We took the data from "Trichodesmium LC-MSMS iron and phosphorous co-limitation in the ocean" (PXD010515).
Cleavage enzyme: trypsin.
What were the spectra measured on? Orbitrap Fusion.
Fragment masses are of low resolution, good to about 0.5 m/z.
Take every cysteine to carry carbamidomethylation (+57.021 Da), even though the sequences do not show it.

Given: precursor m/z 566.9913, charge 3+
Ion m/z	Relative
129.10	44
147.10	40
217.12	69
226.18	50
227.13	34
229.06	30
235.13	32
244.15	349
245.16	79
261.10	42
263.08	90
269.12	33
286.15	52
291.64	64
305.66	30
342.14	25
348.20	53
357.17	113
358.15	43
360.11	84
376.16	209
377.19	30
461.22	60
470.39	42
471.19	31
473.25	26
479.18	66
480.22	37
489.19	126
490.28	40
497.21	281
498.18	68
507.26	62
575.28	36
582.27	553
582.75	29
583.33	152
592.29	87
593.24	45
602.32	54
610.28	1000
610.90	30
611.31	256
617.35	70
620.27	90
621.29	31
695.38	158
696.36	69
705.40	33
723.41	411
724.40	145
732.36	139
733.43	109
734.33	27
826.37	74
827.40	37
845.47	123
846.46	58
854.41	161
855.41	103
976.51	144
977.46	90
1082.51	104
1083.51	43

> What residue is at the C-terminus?
Lysine (K).

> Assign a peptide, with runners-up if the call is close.
ERPNLIMLDFLLPK
Est. probability: 0.99

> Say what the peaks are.
129.10 y1-H2O; 147.10 y1; 226.18 y2-H2O; 244.15 y2; 269.12 b2-NH3; 286.15 b2; 305.66 b5^2; 357.17 y3; 470.39 y4; 479.18 b4-H2O; 489.19 y8^2; 497.21 b4; 498.18 b4 13C; 582.27 a5; 592.29 b5-H2O; 610.28 b5; 617.35 y5; 695.38 a6; 705.40 b6-H2O; 723.41 b6; 724.40 b6 13C; 732.36 y6; 845.47 y7; 846.46 y7 13C; 854.41 b7; 855.41 b7 13C; 976.51 y8; 977.46 y8 13C; 1082.51 b9; 1083.51 b9 13C

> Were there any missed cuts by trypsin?
Zero missed sites.

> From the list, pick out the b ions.
b2, b4, b5, b6, b7 and b9.

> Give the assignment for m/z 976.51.
For m/z 976.51, the assignment is y8: the last 8 residues (MLDFLLPK), charge 1+.